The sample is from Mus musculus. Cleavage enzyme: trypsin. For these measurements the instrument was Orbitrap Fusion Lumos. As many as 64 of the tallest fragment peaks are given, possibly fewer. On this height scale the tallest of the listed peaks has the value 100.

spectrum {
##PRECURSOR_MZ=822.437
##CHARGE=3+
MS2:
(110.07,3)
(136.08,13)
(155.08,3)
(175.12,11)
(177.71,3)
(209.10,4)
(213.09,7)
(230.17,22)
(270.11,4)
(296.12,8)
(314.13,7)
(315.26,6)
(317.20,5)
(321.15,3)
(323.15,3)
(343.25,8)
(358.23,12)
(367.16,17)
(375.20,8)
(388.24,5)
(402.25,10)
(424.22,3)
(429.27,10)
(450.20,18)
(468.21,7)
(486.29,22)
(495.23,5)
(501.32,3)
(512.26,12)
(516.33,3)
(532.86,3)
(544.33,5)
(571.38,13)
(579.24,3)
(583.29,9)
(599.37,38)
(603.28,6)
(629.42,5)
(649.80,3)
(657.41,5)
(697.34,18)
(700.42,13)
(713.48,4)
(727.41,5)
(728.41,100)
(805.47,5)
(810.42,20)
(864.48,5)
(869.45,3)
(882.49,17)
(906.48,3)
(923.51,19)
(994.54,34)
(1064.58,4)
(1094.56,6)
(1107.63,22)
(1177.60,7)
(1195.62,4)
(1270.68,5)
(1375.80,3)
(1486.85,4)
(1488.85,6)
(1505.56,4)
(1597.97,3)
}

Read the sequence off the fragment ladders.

The uncharged mass of the precursor at m/z 822.437 (3+) is 2464.289 Da.

y ladder, starting at 19.018 for water plus a proton, read from the C-terminus:
y1 175.12: +156.10 = R
y3 375.20: +200.08 = a gap (could be A + E, in either order)
y4 512.26: +137.06 = H
y5 583.29: +71.03 = A
y6 697.34: +114.05 = N
y7 810.42: +113.08 = L/I
y8 923.51: +113.09 = L/I
y9 994.54: +71.03 = A
y10 1107.63: +113.09 = L/I
y11 1270.68: +163.05 = Y
Remainder from the last y ion to MH+: 1194.62 = a gap that this step does not resolve

b ions in order from the N-terminus, measured from a proton (1.007):
b1 358.23: +357.22 = Q with the terminal +229.16
b2 429.27: +71.04 = A
b3 486.29: +57.02 = G
b4 599.37: +113.08 = L/I
b5 728.41: +129.04 = E
b7 882.49: +154.08 = a gap (could be G + P, in either order)
b9 1094.56: +212.07 = a gap (could be D + P, in either order)
b10 1195.62: +101.06 = T

These steps get as far as (+229.16)-QAGLE<154.08><212.07>TYLALLNAH<200.08>R, leaving the gaps open. Mass does not tell L from I, so L stands for either.

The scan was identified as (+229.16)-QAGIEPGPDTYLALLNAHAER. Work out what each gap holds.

The gap of 154.08 is PG, calculated 154.074.
The gap of 212.07 is PD, calculated 212.080.
The gap of 200.08 is AE, calculated 200.080.
The peptide's calculated mass is 2464.291 Da.

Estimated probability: 99%
Ion assignments:
m/z 175.12: y1
m/z 375.20: y3
m/z 512.26: y4
m/z 583.29: y5
m/z 697.34: y6
m/z 810.42: y7
m/z 923.51: y8
m/z 994.54: y9
m/z 1107.63: y10
m/z 1270.68: y11
m/z 869.45: y16^2
m/z 358.23: b1
m/z 429.27: b2
m/z 486.29: b3
m/z 599.37: b4
m/z 728.41: b5
m/z 882.49: b7
m/z 1094.56: b9
m/z 1195.62: b10
m/z 495.23: y4-17
m/z 906.48: y8-17
m/z 864.48: b7-18
m/z 1177.60: b10-18
m/z 571.38: a4
m/z 700.42: a5
m/z 155.08: int(PG)
m/z 209.10: int(AH)
m/z 213.09: int(PD)
m/z 270.11: int(GPD)
m/z 296.12: int(PDT-18)
m/z 314.13: int(PDT)
m/z 323.15: int(NAH)
m/z 367.16: int(PGPD)
m/z 468.21: int(PGPDT)
m/z 110.07: imm(H)
m/z 136.08: imm(Y)
m/z 230.17: cleaved tag